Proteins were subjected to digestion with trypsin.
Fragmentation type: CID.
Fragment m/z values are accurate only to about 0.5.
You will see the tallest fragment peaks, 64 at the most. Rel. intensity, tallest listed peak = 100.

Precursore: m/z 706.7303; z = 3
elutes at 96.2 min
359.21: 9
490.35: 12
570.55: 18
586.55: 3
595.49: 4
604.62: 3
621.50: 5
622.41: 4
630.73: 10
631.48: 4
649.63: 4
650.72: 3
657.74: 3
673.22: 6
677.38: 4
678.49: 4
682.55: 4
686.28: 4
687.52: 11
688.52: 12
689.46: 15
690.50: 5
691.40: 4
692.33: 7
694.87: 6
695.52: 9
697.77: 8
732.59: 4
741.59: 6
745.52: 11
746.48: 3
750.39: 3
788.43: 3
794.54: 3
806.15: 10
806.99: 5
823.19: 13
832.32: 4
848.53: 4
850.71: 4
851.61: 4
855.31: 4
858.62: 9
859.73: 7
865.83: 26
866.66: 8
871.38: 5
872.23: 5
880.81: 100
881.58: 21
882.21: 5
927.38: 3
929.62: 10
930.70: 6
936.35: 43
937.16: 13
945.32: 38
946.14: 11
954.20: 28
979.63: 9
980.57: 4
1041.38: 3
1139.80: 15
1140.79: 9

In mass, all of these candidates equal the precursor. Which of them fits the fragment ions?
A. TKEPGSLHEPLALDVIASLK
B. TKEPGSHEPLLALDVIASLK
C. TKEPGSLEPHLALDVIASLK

Which one? A, TKEPGSLHEPLALDVIASLK. The b and y ion matches total 16 for A, 14 for B and 12 for C.

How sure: confident
Explained peaks: 745.52 is y7 | 858.62 is y8 | 929.62 is y9 | 1139.80 is y11 | 570.55 is y11^2 | 880.81 is y17^2 | 945.32 is y18^2 | 359.21 is b3 | 979.63 is b9 | 490.35 is b9^2 | 595.49 is b11^2 | 687.52 is b13^2 | 823.19 is y16-H2O^2 | 936.35 is y18-H2O^2 | 630.73 is y18^3 or b12^2 | 746.48 is y7 13C | 930.70 is y9 13C | 980.57 is b9 13C | 1140.79 is y11 13C